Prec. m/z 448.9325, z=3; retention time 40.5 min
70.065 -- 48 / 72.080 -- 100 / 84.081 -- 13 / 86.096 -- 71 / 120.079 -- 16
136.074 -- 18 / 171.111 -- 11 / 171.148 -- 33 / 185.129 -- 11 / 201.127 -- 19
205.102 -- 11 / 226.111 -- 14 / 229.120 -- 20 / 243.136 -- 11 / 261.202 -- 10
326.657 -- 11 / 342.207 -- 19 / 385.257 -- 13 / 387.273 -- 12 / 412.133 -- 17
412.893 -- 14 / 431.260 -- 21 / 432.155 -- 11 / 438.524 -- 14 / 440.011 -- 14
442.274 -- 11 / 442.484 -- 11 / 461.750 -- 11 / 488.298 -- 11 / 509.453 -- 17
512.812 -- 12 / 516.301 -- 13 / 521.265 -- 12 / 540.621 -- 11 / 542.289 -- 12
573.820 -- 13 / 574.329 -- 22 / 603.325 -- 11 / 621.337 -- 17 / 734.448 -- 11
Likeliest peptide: no reliable match

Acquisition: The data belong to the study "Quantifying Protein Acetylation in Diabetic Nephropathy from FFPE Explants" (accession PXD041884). Organism of origin: Homo sapiens. The protease used was trypsin. Tandem mass spectra were obtained on 6550 iFunnel Q-TOF LC/MS by means of CID fragmentation.